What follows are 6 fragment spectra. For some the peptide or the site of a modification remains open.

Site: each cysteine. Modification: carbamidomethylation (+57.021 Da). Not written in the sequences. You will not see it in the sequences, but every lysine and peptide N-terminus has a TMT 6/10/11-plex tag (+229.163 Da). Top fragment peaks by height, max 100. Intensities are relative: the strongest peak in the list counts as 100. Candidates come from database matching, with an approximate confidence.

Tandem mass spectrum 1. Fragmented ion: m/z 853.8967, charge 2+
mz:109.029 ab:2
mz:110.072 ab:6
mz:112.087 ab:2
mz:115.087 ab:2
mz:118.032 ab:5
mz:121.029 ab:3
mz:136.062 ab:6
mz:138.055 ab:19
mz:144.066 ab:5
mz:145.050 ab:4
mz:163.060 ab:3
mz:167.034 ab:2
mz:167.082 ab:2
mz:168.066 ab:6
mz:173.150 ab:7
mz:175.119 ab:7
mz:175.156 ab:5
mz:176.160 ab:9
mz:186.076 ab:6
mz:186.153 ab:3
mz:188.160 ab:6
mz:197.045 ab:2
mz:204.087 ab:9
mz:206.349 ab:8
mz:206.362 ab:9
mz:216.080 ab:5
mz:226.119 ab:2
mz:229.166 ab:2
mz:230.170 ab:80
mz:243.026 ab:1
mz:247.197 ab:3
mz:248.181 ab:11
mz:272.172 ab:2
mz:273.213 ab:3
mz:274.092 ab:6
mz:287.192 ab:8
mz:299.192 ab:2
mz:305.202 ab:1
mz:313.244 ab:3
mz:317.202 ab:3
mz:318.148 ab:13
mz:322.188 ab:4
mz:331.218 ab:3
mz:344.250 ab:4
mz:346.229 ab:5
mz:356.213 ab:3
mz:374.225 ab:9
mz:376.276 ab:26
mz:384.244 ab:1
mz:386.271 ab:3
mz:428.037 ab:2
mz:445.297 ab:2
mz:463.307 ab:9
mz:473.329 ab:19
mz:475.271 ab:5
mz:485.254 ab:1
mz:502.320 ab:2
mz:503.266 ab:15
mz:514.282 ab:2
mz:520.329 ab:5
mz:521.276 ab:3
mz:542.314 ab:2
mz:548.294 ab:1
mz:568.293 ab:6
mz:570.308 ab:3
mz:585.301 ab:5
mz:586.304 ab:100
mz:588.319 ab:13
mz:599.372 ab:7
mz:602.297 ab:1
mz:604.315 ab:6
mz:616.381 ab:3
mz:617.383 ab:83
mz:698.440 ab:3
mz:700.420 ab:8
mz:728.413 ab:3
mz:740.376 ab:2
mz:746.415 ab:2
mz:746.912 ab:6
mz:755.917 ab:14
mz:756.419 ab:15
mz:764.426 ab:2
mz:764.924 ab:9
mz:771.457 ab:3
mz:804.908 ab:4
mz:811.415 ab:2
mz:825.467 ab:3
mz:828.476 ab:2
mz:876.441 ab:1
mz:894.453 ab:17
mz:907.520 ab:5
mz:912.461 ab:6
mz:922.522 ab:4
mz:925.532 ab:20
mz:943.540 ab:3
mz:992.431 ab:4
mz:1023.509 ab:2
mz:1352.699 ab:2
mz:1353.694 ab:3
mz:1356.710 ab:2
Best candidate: GSET[Phospho]PGAT[Phospho]PGSK
Match probability: 99%
Peak labels: 376.276 is y1 | 463.307 is y2 | 520.329 is y3 | 617.383 is y4 | 1023.509 is y8 | 287.192 is b1 | 374.225 is b2 | 503.266 is b3 | 445.297 is y2-H2O | 502.320 is y3-H2O | 599.372 is y4-H2O | 700.420 is y5-H3PO4 | 771.457 is y6-H3PO4 | 828.476 is y7-H3PO4 | 925.532 is y8-H3PO4 | 356.213 is b2-H2O | 485.254 is b3-H2O | 586.304 is b4-H3PO4 | 740.376 is b6-H3PO4 | 811.415 is b7-H3PO4 | 992.431 is b8-H3PO4 | 346.229 is a2 | 475.271 is a3 | 804.908 is precursor-H3PO4^2 | 226.119 is internal PGA | 230.170 is cleaved tag

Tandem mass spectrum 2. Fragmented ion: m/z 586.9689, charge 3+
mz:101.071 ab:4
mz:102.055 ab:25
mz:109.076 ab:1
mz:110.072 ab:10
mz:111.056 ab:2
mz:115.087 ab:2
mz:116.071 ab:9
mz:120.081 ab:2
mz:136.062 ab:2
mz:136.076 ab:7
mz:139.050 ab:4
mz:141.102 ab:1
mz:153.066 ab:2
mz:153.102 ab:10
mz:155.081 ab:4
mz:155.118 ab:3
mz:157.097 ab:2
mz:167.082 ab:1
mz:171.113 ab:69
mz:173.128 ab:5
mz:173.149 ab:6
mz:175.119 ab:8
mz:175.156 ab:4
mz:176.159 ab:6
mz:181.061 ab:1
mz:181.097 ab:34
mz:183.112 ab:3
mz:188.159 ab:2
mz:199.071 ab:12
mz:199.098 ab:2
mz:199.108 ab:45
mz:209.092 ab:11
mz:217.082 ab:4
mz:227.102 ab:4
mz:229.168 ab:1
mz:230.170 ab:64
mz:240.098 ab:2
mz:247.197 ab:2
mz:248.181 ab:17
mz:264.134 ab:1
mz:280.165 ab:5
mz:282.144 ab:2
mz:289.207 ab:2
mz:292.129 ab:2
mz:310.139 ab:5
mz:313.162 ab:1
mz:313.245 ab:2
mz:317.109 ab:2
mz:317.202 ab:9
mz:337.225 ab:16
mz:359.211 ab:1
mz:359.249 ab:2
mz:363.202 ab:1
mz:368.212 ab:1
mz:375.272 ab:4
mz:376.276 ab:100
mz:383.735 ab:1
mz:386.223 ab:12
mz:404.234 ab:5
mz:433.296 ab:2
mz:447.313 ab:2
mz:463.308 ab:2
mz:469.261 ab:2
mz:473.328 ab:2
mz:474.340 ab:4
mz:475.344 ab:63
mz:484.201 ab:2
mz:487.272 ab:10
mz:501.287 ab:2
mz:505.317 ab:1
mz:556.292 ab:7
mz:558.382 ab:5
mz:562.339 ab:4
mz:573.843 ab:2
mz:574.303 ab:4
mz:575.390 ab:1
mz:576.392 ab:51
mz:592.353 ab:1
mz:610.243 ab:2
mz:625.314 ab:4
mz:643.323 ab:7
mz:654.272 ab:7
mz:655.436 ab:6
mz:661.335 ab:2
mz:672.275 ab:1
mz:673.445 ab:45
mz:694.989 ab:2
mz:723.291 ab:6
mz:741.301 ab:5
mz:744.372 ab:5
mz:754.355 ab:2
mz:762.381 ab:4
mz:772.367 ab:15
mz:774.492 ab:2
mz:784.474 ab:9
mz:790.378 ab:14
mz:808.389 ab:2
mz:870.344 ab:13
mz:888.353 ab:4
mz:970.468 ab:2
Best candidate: SS[Phospho]TSSEPTPTVK
Match probability: 50%
Alternatives: SST[Phospho]SSEPTPTVK (30%); SSTS[Phospho]SEPTPTVK (15%)
Localization is not certain.
Peak labels (top candidate): 376.276 is y1 | 475.344 is y2 | 576.392 is y3 | 673.445 is y4 | 337.225 is y4^2 | 774.492 is y5 | 317.202 is b1 | 484.201 is b2 | 672.275 is b4 | 888.353 is b6 | 359.249 is y1-NH3 | 558.382 is y3-H2O | 655.436 is y4-H2O | 386.223 is b2-H3PO4 | 487.272 is b3-H3PO4 | 574.303 is b4-H3PO4 | 654.272 is b4-H2O | 661.335 is b5-H3PO4 | 741.301 is b5-H2O | 790.378 is b6-H3PO4 | 870.344 is b6-H2O | 289.207 is a1 | 171.113 is internal PT-CO | 181.097 is internal PT-H2O | 199.071 is internal SE-H2O | 199.108 is internal PT | 209.092 is internal EP-H2O | 217.082 is internal SE | 227.102 is internal EP | 102.055 is Imm-E | 230.170 is cleaved tag

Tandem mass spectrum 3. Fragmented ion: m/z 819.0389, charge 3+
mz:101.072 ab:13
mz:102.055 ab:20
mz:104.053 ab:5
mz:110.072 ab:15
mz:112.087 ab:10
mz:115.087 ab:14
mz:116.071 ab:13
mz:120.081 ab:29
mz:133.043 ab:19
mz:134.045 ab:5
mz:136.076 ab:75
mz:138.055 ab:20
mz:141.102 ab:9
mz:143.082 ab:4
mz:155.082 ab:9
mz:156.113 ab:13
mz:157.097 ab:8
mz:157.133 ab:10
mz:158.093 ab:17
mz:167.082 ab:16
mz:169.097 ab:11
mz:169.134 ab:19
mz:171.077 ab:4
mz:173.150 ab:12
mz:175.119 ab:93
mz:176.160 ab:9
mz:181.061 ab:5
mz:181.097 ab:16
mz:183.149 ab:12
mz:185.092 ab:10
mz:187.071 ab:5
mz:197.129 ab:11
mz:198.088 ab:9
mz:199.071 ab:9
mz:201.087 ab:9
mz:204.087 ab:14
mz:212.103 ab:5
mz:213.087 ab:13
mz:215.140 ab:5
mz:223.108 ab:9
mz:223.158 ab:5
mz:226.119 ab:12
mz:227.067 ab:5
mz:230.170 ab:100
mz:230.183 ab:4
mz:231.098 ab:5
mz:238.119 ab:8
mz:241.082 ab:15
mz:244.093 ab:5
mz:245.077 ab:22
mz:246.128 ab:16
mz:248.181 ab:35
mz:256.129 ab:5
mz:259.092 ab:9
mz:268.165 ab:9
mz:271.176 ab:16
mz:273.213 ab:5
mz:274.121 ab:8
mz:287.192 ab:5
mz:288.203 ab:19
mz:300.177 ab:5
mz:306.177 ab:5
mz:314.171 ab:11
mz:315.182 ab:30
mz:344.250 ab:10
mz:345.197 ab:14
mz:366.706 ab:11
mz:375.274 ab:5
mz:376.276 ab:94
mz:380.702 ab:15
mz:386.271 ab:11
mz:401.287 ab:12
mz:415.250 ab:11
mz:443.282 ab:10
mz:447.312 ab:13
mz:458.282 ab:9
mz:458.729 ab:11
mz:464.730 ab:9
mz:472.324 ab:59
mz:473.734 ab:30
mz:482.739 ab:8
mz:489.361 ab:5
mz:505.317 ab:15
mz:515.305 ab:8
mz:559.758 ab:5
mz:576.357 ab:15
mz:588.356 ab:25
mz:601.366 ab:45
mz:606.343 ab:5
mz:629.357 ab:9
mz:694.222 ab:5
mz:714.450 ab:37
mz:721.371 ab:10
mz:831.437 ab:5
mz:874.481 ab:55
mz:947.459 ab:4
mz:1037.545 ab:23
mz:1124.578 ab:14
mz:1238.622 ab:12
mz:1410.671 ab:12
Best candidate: no peptide assigned

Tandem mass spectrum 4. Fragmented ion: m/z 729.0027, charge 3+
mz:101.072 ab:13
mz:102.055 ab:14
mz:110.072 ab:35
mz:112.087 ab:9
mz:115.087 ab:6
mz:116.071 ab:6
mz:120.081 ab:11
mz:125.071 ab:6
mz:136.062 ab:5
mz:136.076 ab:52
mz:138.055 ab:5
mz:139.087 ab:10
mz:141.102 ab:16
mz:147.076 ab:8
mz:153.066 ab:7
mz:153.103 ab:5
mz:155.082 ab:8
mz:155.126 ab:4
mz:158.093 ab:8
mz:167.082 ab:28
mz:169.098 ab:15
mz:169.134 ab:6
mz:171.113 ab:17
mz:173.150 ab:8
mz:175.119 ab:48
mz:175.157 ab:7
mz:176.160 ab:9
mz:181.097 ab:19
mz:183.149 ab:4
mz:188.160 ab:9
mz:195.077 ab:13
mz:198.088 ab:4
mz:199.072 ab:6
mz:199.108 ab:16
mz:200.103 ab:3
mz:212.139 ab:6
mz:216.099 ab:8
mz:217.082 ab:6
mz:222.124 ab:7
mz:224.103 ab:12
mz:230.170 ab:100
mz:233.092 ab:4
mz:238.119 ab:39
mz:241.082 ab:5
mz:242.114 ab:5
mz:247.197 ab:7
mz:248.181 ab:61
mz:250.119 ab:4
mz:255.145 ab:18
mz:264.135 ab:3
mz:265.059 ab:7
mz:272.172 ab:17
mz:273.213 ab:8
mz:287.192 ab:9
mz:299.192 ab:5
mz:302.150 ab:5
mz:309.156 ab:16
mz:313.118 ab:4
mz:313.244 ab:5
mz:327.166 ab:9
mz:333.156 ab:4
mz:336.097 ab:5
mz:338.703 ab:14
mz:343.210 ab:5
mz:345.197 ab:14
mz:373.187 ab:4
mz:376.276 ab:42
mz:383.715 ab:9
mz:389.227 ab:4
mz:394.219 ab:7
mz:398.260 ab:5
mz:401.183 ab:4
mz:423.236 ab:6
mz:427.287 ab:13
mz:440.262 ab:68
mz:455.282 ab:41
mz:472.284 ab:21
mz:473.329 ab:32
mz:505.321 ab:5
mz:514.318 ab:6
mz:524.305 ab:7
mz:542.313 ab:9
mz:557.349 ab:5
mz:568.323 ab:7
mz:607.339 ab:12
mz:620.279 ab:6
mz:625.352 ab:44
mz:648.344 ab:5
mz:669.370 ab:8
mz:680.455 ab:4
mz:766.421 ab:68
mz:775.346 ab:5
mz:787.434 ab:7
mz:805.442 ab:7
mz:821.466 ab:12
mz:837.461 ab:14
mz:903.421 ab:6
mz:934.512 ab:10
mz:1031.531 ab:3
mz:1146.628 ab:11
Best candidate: GPAST[Phospho]PTYS[Phospho]PAPTQPAPR
Match probability: 75%
Alternatives: GPAST[Phospho]PT[Phospho]YSPAPTQPAPR (20%)
Localization is not certain.
Peak labels (top candidate): 175.119 is y1 | 272.172 is y2 | 343.210 is y3 | 440.262 is y4 | 568.323 is y5 | 669.370 is y6 | 766.421 is y7 | 383.715 is y7^2 | 837.461 is y8 | 934.512 is y9 | 287.192 is b1 | 455.282 is b3 | 542.313 is b4 | 158.093 is y1-NH3 | 255.145 is y2-NH3 | 423.236 is y4-NH3 | 524.305 is b4-H2O | 625.352 is b5-H3PO4 | 903.421 is b7-H2O | 427.287 is a3 | 514.318 is a4 | 309.156 is internal PTQ-H2O | 327.166 is internal PTQ | 336.097 is internal S[Phospho]PA | 101.072 is Imm-Q | 112.087 is Imm-R-NH3 | 136.076 is Imm-Y | 230.170 is cleaved tag

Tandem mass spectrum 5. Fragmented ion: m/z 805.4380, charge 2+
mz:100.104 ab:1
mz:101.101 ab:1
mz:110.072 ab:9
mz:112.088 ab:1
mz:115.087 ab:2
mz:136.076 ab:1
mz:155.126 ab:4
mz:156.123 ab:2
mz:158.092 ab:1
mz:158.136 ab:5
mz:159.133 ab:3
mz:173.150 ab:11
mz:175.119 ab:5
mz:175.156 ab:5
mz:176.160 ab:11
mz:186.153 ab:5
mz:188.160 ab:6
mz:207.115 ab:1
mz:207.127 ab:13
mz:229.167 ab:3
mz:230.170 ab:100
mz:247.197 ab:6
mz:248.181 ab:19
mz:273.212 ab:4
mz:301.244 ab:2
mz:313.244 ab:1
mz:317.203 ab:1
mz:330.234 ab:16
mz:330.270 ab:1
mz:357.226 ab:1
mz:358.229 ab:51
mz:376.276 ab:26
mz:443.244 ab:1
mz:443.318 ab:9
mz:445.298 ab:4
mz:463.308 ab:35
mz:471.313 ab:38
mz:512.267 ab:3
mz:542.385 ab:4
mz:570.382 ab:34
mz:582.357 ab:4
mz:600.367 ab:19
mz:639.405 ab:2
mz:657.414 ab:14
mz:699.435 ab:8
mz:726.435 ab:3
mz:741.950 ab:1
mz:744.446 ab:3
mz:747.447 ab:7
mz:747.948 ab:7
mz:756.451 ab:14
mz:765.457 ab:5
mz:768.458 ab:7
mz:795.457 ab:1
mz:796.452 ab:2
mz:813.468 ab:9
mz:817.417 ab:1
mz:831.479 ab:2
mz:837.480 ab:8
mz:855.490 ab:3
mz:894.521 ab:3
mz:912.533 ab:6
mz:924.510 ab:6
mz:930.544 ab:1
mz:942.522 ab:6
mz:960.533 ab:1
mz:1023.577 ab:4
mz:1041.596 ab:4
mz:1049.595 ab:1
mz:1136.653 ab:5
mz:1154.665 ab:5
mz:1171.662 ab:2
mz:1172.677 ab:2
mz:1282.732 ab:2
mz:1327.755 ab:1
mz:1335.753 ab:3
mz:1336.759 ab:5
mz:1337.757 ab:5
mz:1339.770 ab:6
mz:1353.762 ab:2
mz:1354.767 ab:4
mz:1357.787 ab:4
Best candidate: QLVSSS[Phospho]VHSK
Match probability: 98%
Peak labels: 376.276 is y1 | 463.308 is y2 | 600.367 is y3 | 699.435 is y4 | 358.229 is b1 | 471.313 is b2 | 570.382 is b3 | 657.414 is b4 | 744.446 is b5 | 445.298 is y2-H2O | 582.357 is y3-H2O | 768.458 is y5-H3PO4 | 855.490 is y6-H3PO4 | 942.522 is y7-H3PO4 | 1041.596 is y8-H3PO4 | 1154.665 is y9-H3PO4 | 639.405 is b4-H2O | 726.435 is b5-H2O | 813.468 is b6-H3PO4 | 912.533 is b7-H3PO4 | 1049.595 is b8-H3PO4 | 330.234 is a1 | 443.318 is a2 | 542.385 is a3 | 756.451 is precursor-H3PO4^2 | 110.072 is Imm-H | 230.170 is cleaved tag

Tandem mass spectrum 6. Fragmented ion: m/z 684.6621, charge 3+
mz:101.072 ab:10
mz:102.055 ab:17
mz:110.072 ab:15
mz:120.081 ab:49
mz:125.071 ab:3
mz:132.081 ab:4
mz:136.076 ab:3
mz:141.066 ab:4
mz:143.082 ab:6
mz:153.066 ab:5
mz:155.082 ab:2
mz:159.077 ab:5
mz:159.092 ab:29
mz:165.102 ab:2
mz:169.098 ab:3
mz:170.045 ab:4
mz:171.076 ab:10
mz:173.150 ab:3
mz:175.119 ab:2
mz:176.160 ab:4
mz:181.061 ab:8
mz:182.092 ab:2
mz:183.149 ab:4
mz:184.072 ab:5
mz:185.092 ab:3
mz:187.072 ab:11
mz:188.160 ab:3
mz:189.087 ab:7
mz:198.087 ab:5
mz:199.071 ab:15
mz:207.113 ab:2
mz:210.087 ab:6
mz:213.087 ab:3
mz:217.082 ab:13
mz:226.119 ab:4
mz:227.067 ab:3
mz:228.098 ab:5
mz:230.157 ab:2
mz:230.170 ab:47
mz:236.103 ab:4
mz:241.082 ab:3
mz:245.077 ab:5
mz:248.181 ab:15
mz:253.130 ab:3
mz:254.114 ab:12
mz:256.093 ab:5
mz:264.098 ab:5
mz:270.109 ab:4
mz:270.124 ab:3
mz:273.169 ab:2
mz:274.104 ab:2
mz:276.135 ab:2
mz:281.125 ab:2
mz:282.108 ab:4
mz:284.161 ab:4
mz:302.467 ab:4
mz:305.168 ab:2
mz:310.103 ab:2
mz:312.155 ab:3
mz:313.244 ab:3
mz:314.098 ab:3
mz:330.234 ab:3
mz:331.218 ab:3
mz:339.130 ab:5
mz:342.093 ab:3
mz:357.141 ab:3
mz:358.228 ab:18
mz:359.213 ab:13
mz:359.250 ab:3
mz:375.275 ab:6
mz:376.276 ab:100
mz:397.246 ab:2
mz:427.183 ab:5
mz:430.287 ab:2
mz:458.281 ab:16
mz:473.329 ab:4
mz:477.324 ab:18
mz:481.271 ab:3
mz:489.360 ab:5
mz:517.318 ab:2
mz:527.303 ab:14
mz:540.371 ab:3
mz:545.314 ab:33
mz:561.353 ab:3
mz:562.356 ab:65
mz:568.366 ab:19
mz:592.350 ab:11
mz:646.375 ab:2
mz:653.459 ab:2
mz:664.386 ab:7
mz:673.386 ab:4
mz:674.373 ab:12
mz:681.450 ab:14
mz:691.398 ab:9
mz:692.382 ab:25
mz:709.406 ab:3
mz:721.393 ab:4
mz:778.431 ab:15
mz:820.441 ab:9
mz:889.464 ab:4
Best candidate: EVSFQS[Phospho]TGESEWK
Match probability: 75%
Alternatives: EVSFQST[Phospho]GESEWK (20%)
Localization is not certain.
Peak labels (top candidate): 376.276 is y1 | 562.356 is y2 | 691.398 is y3 | 778.431 is y4 | 359.213 is b1 | 458.281 is b2 | 545.314 is b3 | 692.382 is b4 | 820.441 is b5 | 359.250 is y1-NH3 | 273.169 is y2-NH3^2 | 673.386 is y3-H2O | 527.303 is b3-H2O | 674.373 is b4-H2O | 889.464 is b6-H3PO4 | 331.218 is a1 | 430.287 is a2 | 517.318 is a3 | 664.386 is a4 | 141.066 is internal TG-H2O | 159.077 is internal TG | 187.072 is internal GE | 189.087 is internal ES-CO | 199.071 is internal ES-H2O | 217.082 is internal ES | 256.093 is internal GES-H2O | 274.104 is internal GES | 276.135 is internal FQ | 101.072 is Imm-Q | 102.055 is Imm-E | 120.081 is Imm-F | 159.092 is Imm-W | 230.170 is cleaved tag

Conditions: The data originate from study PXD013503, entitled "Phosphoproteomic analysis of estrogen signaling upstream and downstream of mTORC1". Material from Homo sapiens was analysed. MS used: Q Exactive.